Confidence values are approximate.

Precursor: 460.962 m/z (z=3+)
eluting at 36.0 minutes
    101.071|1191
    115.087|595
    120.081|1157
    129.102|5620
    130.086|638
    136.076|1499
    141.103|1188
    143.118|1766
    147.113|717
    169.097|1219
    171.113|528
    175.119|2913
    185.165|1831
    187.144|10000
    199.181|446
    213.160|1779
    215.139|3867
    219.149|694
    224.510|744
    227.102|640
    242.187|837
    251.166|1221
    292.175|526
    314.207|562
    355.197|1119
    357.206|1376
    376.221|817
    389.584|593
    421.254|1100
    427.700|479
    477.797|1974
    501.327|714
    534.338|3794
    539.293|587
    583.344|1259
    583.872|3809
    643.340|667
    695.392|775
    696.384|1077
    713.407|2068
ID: TLVLLKPDAVRR [almost certain]
Modified residues: none
Backbone bonds with an ion: 7 of 11
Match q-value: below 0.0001
Order taken from the database: T1-L2, P7-D8, A9-R11
Fragment ions:
143.12 AV-CO internal
171.11 AV internal
175.12 y1
185.17 LV-CO internal
187.14 a2
213.16 LV internal
215.14 b2
242.19 LK internal
251.17 y4^2
314.21 b3
357.21 y6^2
389.58 y10^3
421.25 y7^2
477.80 y8^2
501.33 y4
534.34 y9^2
539.29 PDAVR internal
583.87 y10^2
695.39 y6-H2O
696.38 y6-NH3
713.41 y6

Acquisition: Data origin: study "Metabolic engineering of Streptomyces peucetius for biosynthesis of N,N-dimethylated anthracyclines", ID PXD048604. Sample organism: Streptomyces peucetius subsp. caesius. Proteolysis: trypsin. Fragment spectra were generated by HCD and measured on Q Exactive HF.